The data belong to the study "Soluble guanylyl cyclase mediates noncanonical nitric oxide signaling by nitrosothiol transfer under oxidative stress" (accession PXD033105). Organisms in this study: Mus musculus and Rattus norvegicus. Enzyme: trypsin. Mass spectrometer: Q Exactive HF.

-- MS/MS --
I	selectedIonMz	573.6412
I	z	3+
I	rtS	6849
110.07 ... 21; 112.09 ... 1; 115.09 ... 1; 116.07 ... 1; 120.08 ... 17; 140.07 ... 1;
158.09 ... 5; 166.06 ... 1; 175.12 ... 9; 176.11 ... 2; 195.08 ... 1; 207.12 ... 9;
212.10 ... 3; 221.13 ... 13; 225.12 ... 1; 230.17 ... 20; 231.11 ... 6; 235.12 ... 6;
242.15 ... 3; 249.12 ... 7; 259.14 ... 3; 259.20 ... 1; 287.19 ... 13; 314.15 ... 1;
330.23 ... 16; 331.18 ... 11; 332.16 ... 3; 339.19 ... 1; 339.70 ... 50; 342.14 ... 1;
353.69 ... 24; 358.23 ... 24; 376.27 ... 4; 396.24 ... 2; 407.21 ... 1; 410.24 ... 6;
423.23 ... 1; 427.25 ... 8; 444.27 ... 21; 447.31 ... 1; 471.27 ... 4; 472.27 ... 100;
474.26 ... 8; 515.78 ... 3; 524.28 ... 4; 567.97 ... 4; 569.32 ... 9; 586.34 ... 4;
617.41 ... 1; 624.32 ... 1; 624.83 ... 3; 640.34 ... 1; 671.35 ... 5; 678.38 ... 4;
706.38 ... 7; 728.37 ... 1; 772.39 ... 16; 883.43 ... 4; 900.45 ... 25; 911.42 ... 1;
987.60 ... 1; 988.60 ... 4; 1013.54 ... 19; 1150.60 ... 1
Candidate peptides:
* [+229.1629]-GANPHLQTFTFTR [secure, 99%]
Matched intensity: 79%; Bond coverage: 11 of 12; Precursor neutral mass: 1717.902 Da
Explained peaks: b3+ = 472.27, y7+ = 900.45, b2+ = 358.23, b5++ = 353.69, imm H = 110.07, a3+ = 444.27, cleaved tag = 230.17, y8+ = 1013.54, imm F = 120.08, a2+ = 330.23, y6+ = 772.39, b1+ = 287.19, int(TF-CO) = 221.13, b4+ = 569.32, y1+ = 175.12, int(PH-CO) = 207.12, b7++ = 474.26, int(TF) = 249.12, b5+ = 706.38, b6++ = 410.24, int(TF-H2O) = 231.11, int(PH) = 235.12, y5+ = 671.35, y1-NH3+ = 158.09, y7-NH3+ = 883.43, y4+ = 524.28, precursor-NH3+++ = 567.97, a5+ = 678.38, y2-NH3+ = 259.14, int(LQ) = 242.15, int(NP) = 212.10, b8-H2O++ = 515.78, y9+ = 1150.60, a1+ = 259.20, imm R-NH3 = 112.09, y3+ = 423.23, y10++ = 624.32